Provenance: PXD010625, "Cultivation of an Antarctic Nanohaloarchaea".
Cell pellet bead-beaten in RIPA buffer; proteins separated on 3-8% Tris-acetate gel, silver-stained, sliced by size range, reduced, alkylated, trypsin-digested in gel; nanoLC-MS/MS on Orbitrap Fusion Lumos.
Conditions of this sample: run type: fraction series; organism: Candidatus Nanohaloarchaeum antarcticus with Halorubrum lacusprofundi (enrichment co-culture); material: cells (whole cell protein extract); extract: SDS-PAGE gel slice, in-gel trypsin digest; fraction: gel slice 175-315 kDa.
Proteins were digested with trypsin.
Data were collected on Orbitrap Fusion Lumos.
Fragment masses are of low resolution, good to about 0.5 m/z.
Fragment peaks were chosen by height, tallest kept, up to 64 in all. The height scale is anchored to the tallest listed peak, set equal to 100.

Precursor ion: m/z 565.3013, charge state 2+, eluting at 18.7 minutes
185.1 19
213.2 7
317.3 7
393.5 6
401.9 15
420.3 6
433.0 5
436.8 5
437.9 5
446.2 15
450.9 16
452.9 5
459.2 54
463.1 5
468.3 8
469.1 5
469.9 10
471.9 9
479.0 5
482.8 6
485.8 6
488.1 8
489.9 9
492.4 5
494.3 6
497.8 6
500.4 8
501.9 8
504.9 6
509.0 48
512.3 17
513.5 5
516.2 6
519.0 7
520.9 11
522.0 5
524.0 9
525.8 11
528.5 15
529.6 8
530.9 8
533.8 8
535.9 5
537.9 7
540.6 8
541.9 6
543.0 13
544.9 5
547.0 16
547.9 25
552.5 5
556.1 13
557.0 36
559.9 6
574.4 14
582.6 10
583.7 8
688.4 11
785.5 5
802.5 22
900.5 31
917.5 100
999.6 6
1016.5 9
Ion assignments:
185.1,a2+
213.2,b2+
317.3,y3+
401.9,y7++
446.2,y4+
459.2,y8++
509.0,y9++
574.4,y5+
688.4,y6+
802.5,y7+
900.5,y8-NH3+
917.5,y8+
999.6,y9-NH3+
1016.5,y9+
Potential peptides: {"LVDNNKEAAR": 0.99}
Precursor mass error: -0.6 ppm | Cleavages seen: 7 of 9 | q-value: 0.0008 | Observed mass: 1128.588 Da | Order taken from the database: A8-R10